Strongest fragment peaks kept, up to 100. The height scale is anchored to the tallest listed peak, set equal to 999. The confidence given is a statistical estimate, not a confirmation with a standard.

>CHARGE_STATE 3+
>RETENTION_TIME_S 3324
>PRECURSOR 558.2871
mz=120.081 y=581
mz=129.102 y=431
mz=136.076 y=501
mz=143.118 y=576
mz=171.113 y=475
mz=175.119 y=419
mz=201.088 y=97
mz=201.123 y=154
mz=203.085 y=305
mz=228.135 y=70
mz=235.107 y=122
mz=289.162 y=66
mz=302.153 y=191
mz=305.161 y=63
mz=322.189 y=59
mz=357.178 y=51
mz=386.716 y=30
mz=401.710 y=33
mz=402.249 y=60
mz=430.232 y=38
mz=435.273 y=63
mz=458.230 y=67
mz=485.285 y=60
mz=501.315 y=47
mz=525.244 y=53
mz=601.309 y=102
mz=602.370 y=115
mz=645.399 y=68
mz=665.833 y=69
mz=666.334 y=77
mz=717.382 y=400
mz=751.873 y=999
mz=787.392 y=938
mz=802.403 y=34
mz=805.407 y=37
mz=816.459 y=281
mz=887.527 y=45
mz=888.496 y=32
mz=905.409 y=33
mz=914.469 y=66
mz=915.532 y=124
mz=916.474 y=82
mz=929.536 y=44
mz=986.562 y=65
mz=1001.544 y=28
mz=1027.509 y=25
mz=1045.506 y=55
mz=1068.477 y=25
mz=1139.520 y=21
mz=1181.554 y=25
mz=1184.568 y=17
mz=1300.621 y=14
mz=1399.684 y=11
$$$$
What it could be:
#1 VAATEREFGNYLFR (confidence 0.99)
PTMs: none
Molecular formula: C76H113N21O22
Precursor mass error: +1.5 ppm
Protein: Inactive peptidyl-prolyl cis-trans isomerase FKBP6 (Fkbp6, Q91XW8)
Peak annotations: {"imm. F": 120.081, "imm. Y": 136.076, "a2": 143.118, "b2": 171.113, "y1": 175.119, "y2-NH3": 305.161, "y2": 322.189, "y3": 435.273, "y9 2+": 601.309, "y10 2+": 665.833, "y10 2+ isotope": 666.334, "y12 2+": 751.873, "y13 2+": 787.392, "y7": 916.474, "y8-H2O": 1027.509, "y8": 1045.506}

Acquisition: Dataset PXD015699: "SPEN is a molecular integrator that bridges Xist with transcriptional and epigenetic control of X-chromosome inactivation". Organism(s): Mus musculus. Recorded for this sample: material: nuclear extract; extract: GFP-trap immunoprecipitate. Digestion enzyme: trypsin. Recorded with HCD fragmentation (instrument: Q Exactive HF-X).